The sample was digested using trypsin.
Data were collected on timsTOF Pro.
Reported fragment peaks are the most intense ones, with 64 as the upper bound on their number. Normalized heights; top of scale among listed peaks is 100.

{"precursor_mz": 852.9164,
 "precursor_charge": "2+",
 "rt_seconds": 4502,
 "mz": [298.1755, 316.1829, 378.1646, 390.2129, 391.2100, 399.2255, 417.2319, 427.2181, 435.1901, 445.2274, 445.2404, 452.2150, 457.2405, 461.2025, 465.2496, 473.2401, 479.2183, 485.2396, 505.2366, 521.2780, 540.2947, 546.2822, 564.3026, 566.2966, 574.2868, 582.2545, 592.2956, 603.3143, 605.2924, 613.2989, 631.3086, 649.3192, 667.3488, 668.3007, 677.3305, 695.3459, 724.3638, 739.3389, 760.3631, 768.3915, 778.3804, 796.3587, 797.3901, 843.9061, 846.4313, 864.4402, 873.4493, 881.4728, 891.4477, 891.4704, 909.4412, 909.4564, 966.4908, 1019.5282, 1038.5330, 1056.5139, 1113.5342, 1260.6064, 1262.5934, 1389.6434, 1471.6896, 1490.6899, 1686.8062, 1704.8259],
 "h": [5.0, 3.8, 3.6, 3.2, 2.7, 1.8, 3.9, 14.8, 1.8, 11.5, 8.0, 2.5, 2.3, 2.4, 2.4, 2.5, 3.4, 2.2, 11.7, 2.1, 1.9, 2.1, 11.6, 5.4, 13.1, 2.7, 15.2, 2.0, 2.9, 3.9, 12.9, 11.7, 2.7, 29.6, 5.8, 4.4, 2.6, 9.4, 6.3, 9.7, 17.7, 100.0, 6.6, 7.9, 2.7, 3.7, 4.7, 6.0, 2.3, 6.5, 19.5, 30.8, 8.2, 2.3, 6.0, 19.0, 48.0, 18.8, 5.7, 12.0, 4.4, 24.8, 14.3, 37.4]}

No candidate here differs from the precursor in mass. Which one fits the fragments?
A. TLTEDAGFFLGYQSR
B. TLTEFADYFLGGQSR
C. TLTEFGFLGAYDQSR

(C)

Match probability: 0.99
What each peak is: b3-18 = 298.1755, b3 = 316.1829, internal TEF = 378.1646, y3 = 390.2129, a4 = 417.2319, b4-18 = 427.2181, internal TEFG = 435.1901, b4 = 445.2274, internal FGFL = 465.2496, y4 = 505.2366, a5 = 564.3026, b5-18 = 574.2868, b5 = 592.2956, b6-18 = 631.3086, b6 = 649.3192, y5 = 668.3007, y6 = 739.3389, b7-18 = 778.3804, y7 = 796.3587, prec-18^2 = 843.9061, b8-18 = 891.4704, y8 = 909.4412, b9 = 966.4908, b10-18 = 1019.5282, y9 = 1056.5139, y10 = 1113.5342, y11 = 1260.6064, y12 = 1389.6434, y13 = 1490.6899, prec = 1704.8259